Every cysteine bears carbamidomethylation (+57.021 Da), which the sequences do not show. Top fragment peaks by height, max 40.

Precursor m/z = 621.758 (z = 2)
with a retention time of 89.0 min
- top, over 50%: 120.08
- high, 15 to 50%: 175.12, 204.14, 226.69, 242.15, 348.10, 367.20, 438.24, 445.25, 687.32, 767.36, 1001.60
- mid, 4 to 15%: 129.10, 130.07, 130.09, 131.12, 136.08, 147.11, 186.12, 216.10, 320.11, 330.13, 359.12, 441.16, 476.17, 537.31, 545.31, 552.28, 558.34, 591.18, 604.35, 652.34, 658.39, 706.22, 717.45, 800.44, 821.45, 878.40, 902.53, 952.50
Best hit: CGFQ(-nh3)DDVAYGK
Match confidence: uncertain
Precursor neutral mass: 1241.501 Da
Peak identities: F immonium (120.08); y1-H2O (129.10); y1-NH3 (130.09); Y immonium (136.08); y1 (147.11); y2-H2O (186.12); y2 (204.14); int DDV (330.13); y3 (367.20); y4 (438.24); int Q(-nh3)DDV (441.16); b4 (476.17); y5 (537.31); b5 (591.18); y6 (652.34); b6 (706.22); y7 (767.36); y8 (878.40)

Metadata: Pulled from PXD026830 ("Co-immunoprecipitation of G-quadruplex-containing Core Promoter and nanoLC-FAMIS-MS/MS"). Material from Homo sapiens was analysed. Recorded for this sample: strain: HEK293T; material: nuclear extract; extract: pull-down with biotinylated G4-containing core promoter DNA; treatment: vehicle (DMSO). Digest: trypsin. Which instrument and fragmentation? Orbitrap Exploris 480 and HCD.